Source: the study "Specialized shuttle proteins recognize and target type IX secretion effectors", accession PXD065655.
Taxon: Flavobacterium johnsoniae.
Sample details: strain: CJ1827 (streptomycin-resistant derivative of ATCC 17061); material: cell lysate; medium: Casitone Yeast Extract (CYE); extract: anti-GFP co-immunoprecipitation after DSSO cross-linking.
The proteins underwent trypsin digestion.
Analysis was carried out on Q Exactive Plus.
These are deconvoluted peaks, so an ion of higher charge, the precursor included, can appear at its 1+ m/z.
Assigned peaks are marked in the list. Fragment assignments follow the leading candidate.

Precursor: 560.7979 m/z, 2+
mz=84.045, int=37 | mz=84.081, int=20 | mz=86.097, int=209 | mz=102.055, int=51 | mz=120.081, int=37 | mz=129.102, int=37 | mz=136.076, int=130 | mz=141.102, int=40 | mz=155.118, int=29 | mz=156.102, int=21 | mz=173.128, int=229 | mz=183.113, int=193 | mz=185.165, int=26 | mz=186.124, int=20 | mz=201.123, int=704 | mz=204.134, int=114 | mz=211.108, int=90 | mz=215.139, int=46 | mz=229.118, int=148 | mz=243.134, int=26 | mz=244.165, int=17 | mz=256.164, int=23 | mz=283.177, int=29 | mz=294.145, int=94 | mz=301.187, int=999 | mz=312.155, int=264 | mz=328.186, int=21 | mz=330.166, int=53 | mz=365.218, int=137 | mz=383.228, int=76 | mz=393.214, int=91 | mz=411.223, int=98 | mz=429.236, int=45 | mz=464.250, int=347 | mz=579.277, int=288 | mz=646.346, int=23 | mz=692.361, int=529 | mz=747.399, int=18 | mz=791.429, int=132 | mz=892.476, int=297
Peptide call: no peptide assigned